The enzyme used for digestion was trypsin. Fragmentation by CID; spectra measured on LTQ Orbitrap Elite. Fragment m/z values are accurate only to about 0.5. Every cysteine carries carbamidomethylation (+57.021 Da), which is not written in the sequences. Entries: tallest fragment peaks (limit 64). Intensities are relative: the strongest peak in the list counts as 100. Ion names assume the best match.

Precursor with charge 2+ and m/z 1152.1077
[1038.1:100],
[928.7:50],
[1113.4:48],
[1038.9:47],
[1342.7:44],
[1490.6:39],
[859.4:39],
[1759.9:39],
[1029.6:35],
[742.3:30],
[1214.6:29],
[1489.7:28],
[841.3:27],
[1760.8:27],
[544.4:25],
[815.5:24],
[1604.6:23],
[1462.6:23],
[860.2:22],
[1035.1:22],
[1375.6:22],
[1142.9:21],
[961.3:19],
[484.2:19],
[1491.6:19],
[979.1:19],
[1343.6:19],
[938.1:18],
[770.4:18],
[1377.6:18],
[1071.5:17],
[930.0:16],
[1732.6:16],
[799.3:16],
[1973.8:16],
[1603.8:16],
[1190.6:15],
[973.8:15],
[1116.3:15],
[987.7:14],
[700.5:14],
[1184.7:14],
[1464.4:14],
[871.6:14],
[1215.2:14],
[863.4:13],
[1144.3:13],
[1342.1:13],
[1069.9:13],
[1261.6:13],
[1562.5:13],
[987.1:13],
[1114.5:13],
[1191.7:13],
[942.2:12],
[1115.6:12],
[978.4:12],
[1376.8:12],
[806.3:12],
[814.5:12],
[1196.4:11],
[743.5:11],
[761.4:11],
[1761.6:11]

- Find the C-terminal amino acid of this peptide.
  K, that is, lysine.

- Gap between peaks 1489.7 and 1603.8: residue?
  The observed gap, 114.1, agrees with the residue mass of asparagine (N), 114.0.

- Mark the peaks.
  * 544.4 = y5
* 700.5 = y7
* 814.5 = y8
* 961.3 = y9
* 1190.6 = y11
* 1375.6 = y13
* 1462.6 = y14
* 859.4 = y16++
* 973.8 = y18++
* 1038.1 = y19++
* 742.3 = b6
* 841.3 = b7
* 1113.4 = b10
* 1214.6 = b11
* 1342.7 = b12
* 1489.7 = b13
* 1603.8 = b14
* 1759.9 = b16
* 987.1 = b18++
* 928.7 = b8 or b17-H2O++
* 1142.9 = prec-H2O++
* 1114.5 = b10 iso1
* 1191.7 = y11 iso1
* 1343.6 = b12 iso1
* 1376.8 = y13 iso1
* 1760.8 = b16 iso1

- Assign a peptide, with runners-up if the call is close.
  LDEIDRVSGQTQFNGVNVLAK
Conf.: firm, 99%

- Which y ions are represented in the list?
  y5, y7, y8, y9, y11, y13, y14, y16, y18 and y19.